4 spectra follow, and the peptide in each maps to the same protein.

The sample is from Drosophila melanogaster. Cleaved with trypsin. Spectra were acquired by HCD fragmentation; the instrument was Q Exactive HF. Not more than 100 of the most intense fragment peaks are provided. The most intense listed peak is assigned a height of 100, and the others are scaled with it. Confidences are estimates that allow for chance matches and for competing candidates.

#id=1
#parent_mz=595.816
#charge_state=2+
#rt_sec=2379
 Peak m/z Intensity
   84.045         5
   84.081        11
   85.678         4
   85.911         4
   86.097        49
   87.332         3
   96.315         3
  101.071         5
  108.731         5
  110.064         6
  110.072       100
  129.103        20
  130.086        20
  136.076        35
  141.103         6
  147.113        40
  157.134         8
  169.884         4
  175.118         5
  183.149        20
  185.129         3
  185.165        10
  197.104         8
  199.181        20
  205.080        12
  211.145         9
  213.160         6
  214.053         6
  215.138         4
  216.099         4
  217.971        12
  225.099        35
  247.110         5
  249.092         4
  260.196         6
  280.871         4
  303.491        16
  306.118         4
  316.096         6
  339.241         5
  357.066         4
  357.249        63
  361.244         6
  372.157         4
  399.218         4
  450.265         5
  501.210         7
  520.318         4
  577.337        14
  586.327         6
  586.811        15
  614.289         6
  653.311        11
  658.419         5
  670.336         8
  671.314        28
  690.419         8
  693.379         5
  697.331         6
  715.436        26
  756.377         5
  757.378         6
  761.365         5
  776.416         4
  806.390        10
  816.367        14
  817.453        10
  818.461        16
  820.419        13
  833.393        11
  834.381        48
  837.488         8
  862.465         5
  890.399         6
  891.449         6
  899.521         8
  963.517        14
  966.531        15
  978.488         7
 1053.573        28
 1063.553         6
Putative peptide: HSQ[Deamidated]FIGYPIK
Reliability: near certain
Not ruled out: nothing close
Explained peaks: 110.07 (Imm-H), 357.25 (y3+), 86.10 (Imm-L/I), 834.38 (b7+), 147.11 (y1+), 225.10 (b2+), 136.08 (Imm-Y), 1053.57 (y9+), 671.31 (b6+), 130.09 (y1-NH3+), 183.15 (int. PI-CO), 129.10 (y1-H2O+), 586.81 (p-H2O++), 966.53 (y8+), 816.37 (b7-H2O+), 577.34 (y5+), 84.08 (Imm-K-NH3), 653.31 (b6-H2O+), 806.39 (a7+), 211.15 (int. PI), 197.10 (a2+), 690.42 (y6+), 837.49 (y7+), 501.21 (b4+), 614.29 (b5+), 260.20 (y2+), 339.24 (y3-H2O+), 520.32 (y4+)

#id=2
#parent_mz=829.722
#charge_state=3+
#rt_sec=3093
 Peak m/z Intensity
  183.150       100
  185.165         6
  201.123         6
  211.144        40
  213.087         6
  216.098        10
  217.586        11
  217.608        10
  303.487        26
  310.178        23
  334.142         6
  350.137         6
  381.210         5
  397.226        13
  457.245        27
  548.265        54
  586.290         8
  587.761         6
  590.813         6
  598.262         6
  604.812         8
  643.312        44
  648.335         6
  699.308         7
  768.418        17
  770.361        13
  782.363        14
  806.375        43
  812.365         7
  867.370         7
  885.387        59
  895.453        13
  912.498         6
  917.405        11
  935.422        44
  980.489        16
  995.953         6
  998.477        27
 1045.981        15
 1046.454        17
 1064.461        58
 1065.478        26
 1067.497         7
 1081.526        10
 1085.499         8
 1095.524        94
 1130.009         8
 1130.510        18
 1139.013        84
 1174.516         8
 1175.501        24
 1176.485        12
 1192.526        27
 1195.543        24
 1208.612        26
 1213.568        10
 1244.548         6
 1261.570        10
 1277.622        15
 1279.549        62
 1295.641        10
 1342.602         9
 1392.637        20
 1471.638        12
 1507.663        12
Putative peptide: PIWTRNPDDISQEEYGEFYK
Reliability: near certain
Not ruled out: nothing close
Explained peaks: 183.15 (a2+), 1095.52 (b9+), 1139.01 (y18++), 1279.55 (y10+), 1064.46 (y8+), 548.27 (b9++), 643.31 (y5+), 935.42 (y7+), 806.38 (y6+), 211.14 (b2+), 1192.53 (y9+), 457.25 (y3+), 1208.61 (b10+), 1175.50 (y9-NH3+), 1195.54 (y19++), 310.18 (y2+), 1392.64 (y11+), 1130.51 (y18-NH3++), 768.42 (b6+), 1046.45 (y8-H2O+), 980.49 (b8+), 1045.98 (y17++), 1277.62 (b11-H2O+), 397.23 (b3+), 1507.66 (y12+), 917.41 (y15++), 1295.64 (b11+), 216.10 (int. SQ), 1174.52 (y9-H2O+), 604.81 (b10++), 1130.01 (y18-H2O++), 586.29 (y4+), 587.76 (y9-H2O++), 648.34 (b11++), 201.12 (int. IS), 350.14 (int. EYG), 334.14 (int. GEF), 213.09 (int. PD)

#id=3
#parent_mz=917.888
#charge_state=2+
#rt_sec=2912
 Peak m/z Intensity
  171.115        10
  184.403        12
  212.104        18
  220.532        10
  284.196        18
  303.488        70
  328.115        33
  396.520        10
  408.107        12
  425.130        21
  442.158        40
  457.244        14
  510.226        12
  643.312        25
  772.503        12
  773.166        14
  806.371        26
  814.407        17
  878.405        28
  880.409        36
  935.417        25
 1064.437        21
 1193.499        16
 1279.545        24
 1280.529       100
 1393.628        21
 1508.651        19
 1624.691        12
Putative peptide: NPDDISQ[Deamidated]EEYGEFYK
Reliability: near certain
Not ruled out: nothing close
Explained peaks: 1280.53 (y10+), 442.16 (b4+), 328.12 (int. PDD), 806.37 (y6+), 643.31 (y5+), 935.42 (y7+), 1064.44 (y8+), 425.13 (b4-NH3+), 1393.63 (y11+), 1508.65 (y12+), 212.10 (b2+), 1193.50 (y9+), 457.24 (y3+)

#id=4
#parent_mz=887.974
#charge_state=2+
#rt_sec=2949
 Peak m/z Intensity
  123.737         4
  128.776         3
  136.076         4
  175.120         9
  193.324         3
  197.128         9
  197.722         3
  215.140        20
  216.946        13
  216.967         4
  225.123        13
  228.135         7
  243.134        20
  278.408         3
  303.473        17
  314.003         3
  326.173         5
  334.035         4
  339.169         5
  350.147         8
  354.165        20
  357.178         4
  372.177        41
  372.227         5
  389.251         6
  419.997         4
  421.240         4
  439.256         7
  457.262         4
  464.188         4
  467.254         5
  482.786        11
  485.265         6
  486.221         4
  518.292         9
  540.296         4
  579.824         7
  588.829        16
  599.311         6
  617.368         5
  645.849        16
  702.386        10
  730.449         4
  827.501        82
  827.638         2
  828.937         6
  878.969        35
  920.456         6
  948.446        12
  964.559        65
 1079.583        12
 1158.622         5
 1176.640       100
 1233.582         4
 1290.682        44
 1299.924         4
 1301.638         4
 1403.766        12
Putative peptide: Q[Deamidated]LEINPDHPIVETLR
Reliability: near certain
Not ruled out: nothing close
Explained peaks: 1176.64 (y10+), 827.50 (y7+), 964.56 (y8+), 1290.68 (y11+), 372.18 (b3+), 878.97 (p-H2O++), 215.14 (a2+), 243.13 (b2+), 354.17 (b3-H2O+), 588.83 (y10++), 645.85 (y11++), 225.12 (b2-H2O+), 1403.77 (y12+), 948.45 (b8+), 1079.58 (y9+), 482.79 (y8++), 702.39 (y12++), 518.29 (y4+), 175.12 (y1+), 350.15 (int. PDH), 228.14 (int. IN), 579.82 (y10-H2O++), 439.26 (int. PIVE), 389.25 (y3+), 599.31 (b5+), 485.27 (b4+), 920.46 (a8+), 467.25 (b4-H2O+), 617.37 (y5+), 1158.62 (y10-H2O+), 339.17 (int. EIN-H2O), 372.23 (y3-NH3+), 464.19 (int. NPDH), 730.45 (y6+), 357.18 (int. EIN), 540.30 (y9++)

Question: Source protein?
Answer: Heat shock protein 83 (Hsp83, P02828).

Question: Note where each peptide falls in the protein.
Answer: HSQFIGYPIK (198-207), PIWTRNPDDISQEEYGEFYK (280-299), NPDDISQEEYGEFYK (285-299), QLEINPDHPIVETLR (618-632).

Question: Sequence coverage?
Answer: Together they cover 45 out of 717 residues (6%).